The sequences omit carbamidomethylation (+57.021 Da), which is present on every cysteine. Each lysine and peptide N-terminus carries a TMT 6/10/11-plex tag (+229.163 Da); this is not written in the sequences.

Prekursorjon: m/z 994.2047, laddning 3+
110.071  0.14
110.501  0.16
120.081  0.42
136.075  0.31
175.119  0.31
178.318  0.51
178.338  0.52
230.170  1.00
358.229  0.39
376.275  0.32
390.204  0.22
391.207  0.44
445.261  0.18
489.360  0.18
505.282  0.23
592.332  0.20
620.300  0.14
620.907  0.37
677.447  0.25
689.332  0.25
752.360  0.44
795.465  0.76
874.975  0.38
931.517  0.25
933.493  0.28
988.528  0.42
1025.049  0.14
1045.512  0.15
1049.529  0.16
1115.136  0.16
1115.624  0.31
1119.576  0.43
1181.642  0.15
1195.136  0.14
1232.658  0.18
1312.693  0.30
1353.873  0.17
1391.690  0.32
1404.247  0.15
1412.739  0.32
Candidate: QSFCPTVNLDKLWTLVSEQTR, 99%
Mods: only the fixed ones
Elemental formula: C127[13C]8H216N32[15N]2O39S
Protein match: Large ribosomal subunit protein uL15 (RPL27A, P46776)
Species: Homo sapiens
Peptide ends: one end was not made by the enzyme
Order not fixed by the main ion series: P5-V7, N8-D10, T14-V16, S17-T20
Fragment matches:
110.071  0.14 = unassigned
110.501  0.16 = unassigned
120.081  0.42 = F immonium
136.075  0.31 = unassigned
175.119  0.31 = y1
178.318  0.51 = unassigned
178.338  0.52 = unassigned
230.170  1.00 = tag ion
358.229  0.39 = b1
376.275  0.32 = unassigned
390.204  0.22 = unassigned
391.207  0.44 = unassigned
445.261  0.18 = b2
489.360  0.18 = unassigned
505.282  0.23 = unassigned
592.332  0.20 = b3
620.300  0.14 = y5
620.907  0.37 = unassigned
677.447  0.25 = unassigned
689.332  0.25 = unassigned
752.360  0.44 = b4
795.465  0.76 = y11++
874.975  0.38 = b11++
931.517  0.25 = b12++
933.493  0.28 = y8
988.528  0.42 = p-NH3+++
1025.049  0.14 = unassigned
1045.512  0.15 = unassigned
1049.529  0.16 = b7
1115.136  0.16 = y17++
1115.624  0.31 = unassigned
1119.576  0.43 = y9
1181.642  0.15 = unassigned
1195.136  0.14 = y18++
1232.658  0.18 = y10
1312.693  0.30 = unassigned
1353.873  0.17 = unassigned
1391.690  0.32 = b10
1404.247  0.15 = unassigned
1412.739  0.32 = unassigned

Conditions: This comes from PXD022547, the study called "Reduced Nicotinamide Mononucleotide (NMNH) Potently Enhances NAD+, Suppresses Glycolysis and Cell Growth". The sample material stems from Homo sapiens. The sample: material: cultured cells. Digested with trypsin. MS2 spectra: HCD, acquired on Orbitrap Fusion Lumos.